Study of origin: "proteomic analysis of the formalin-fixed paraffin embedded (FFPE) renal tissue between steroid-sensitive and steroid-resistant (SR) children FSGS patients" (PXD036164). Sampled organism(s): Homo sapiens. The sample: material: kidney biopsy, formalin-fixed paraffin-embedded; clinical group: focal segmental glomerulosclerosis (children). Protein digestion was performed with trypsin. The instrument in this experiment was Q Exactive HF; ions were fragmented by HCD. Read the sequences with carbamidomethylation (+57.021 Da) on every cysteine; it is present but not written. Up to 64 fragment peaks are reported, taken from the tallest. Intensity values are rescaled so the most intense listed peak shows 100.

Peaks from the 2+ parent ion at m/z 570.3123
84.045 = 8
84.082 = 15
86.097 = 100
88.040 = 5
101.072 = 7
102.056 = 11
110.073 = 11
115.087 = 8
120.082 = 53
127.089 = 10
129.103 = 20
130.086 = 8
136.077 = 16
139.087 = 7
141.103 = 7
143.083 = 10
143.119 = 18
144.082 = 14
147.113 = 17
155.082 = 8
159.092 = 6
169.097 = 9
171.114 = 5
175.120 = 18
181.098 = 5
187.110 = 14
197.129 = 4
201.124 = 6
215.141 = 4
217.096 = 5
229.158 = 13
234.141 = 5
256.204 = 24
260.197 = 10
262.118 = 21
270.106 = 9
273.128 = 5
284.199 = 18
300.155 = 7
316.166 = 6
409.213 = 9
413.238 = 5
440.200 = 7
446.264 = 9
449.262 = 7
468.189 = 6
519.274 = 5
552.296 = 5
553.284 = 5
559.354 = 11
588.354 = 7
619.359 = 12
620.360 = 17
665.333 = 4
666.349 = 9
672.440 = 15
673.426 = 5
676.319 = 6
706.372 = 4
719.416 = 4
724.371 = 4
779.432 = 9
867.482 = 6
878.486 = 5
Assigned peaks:
m/z 147.113: y1 +K
m/z 234.141: y2 +S
m/z 519.274: y5 +DGL
m/z 666.349: y6 +F
m/z 779.432: y7 +L
m/z 878.486: y8 +V
m/z 262.118: b2 +FN
m/z 129.103: y1-H2O
m/z 130.086: y1-NH3
m/z 84.082: Imm-K-NH3
m/z 86.097: Imm-L/I
m/z 88.040: Imm-D
m/z 120.082: Imm-F
Assignment: FNVLFDGLSK (85%); else another sequence or form (15%)
Mods: none
Formula: C54H82N12O15
Error: +6.8 ppm
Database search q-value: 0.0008
Species: Homo sapiens
Measured neutral mass: 1138.610 Da
Cleavage: one end was not made by the enzyme
Order taken from the database: F1-N2, D6-L8